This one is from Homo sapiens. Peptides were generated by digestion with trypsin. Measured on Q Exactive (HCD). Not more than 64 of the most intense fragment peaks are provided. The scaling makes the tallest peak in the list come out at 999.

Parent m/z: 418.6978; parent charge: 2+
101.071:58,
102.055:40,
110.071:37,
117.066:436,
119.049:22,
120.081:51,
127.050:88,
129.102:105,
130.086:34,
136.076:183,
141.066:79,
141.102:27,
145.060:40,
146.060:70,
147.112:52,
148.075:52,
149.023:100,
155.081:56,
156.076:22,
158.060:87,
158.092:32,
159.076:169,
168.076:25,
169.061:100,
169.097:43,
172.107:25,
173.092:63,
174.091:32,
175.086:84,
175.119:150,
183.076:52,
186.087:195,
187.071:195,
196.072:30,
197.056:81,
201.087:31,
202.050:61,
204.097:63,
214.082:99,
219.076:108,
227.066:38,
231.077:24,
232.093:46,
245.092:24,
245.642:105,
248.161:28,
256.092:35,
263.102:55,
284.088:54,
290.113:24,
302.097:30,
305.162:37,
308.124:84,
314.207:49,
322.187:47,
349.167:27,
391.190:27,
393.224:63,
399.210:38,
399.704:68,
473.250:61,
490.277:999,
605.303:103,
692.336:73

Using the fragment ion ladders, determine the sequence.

At charge 2+, a precursor m/z of 418.6978 gives a neutral mass of 835.381 Da.

Beginning at water plus a proton (19.018), read the y ions from the C-terminus:
y1 175.119: +156.101 = R
y2 322.187: +147.068 = F
y3 393.224: +71.037 = A
y4 490.277: +97.053 = P
y5 605.303: +115.026 = D
y6 692.336: +87.033 = S
Mass difference, last y ion to MH+: 144.05 = S with the terminal +57.02

In the b series, reading runs from the N-terminus and begins at a proton (1.007):
b1 145.060: +144.053 = S with the terminal +57.02
b2 232.093: +87.033 = S

Match = (cam)-SSDPAFR, mass (calc.) = 835.382 Da.

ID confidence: 0.90
Fragment assignments:
ion	m/z
y1	175.12
y2	322.19
y3	393.22
y4	490.28
y4(2+)	245.64
y5	605.30
y6	692.34
b1	145.06
b2	232.09
y1-17	158.09
y2-17	305.16
y4-17	473.25
b2-18	214.08
a1	117.07
a2	204.10
internal-PA-28	141.10
internal-PA	169.10
F immonium	120.08